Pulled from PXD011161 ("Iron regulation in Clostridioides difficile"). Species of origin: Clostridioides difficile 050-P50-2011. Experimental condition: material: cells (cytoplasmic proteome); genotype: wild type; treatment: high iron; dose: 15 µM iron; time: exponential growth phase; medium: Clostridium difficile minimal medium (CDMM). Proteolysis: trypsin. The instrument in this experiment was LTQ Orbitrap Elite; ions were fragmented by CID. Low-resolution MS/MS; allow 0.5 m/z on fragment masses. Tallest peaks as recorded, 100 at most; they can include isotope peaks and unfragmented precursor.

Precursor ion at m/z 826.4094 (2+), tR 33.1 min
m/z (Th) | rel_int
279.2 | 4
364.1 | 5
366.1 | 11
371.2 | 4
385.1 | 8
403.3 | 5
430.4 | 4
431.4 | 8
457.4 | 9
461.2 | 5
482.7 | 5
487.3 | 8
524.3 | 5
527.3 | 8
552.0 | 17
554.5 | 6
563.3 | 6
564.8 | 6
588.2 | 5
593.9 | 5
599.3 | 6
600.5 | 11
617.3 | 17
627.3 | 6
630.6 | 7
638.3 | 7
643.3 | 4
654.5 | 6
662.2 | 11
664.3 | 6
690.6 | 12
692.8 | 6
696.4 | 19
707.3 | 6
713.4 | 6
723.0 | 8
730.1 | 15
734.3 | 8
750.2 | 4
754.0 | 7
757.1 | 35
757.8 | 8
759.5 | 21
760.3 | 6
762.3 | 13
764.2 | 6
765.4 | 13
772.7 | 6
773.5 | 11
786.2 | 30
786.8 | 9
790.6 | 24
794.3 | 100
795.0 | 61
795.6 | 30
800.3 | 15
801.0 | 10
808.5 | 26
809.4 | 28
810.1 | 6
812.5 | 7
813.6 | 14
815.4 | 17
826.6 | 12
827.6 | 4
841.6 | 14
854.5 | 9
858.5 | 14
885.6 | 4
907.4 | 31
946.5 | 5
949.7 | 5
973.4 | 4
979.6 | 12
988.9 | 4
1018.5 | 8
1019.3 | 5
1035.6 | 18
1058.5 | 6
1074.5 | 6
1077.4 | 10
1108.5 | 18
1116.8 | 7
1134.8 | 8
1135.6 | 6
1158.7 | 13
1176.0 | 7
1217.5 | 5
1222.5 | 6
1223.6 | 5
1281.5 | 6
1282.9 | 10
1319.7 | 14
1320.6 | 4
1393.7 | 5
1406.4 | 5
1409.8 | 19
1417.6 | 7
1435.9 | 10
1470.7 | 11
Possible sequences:
- KNQM(ox)VQISYNPDAK 0.99
Molecular formula: C70H114N20O24S | Monoisotopic mass: 1650.8036 Da | Backbone bonds with an ion: 10 of 13 | Precursor neutral mass: 1650.804 Da | Order not shown by the fragments: M4-V5, D12-K14
Peak assignments: y4 at 430.4, y6 at 707.3, y7 at 794.3, y8 at 907.4, y9 at 1035.6, y12 at 1409.8, y13++ at 762.3, b3 at 371.2, b5 at 617.3, b7 at 858.5, b9 at 1108.5, b10 at 1222.5, b11 at 1319.7, y5-NH3 at 527.3, y9-NH3 at 1018.5, b5-H2O at 599.3, b7-NH3 at 841.6, b12-NH3 at 1417.6, b10 M+1 at 1223.6, b11 M+1 at 1320.6